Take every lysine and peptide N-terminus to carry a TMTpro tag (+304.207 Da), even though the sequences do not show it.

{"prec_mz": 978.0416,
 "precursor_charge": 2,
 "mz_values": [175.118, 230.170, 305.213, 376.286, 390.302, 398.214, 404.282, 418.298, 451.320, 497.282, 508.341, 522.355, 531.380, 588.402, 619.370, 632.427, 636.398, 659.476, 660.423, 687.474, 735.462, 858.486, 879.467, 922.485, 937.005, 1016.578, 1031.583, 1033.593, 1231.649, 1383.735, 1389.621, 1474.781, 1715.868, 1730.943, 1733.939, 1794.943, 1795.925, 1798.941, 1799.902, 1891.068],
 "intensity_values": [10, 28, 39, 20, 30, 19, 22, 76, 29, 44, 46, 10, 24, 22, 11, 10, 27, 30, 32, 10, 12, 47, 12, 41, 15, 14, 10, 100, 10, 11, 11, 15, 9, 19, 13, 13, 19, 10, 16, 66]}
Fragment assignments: whole tag at 305.213, a1 at 390.302, b1 at 418.298, y1 at 451.320, y2 at 508.341, b2 at 531.380, y3-NH3 at 619.370, a3 at 632.427, y3 at 636.398, b3 at 660.423, y4 at 735.462, b5-CH4SO at 858.486, b5 at 922.485, y7 at 1033.593, y9-CH4SO at 1231.649, b10-CH4SO at 1383.735
What it could be:
1. ILEM[+15.9949]DPSNVQGK, confident
Formula: C72[13C]14H145N17[15N]4O27S
Theoretical neutral mass: 1954.0691 Da
Precursor error: -0.2 ppm
Intensity explained: 54%
Bonds covered: 8 of 11
Measured neutral mass: 1954.069 Da
Stretches of unproven order: M4-D5, P6-N8

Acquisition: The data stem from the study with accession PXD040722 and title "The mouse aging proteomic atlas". Origin (species): Mus musculus. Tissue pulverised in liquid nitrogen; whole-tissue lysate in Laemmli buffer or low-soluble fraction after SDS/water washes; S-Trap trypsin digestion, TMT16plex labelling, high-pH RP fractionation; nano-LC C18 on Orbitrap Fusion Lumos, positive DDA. Conditions of this sample: strain: C57BL/6J; genotype: wild type; mixed in run: ages 6, 15, 24 and 30 months. The protease used was trypsin. The instrument in this experiment was Orbitrap Fusion Lumos.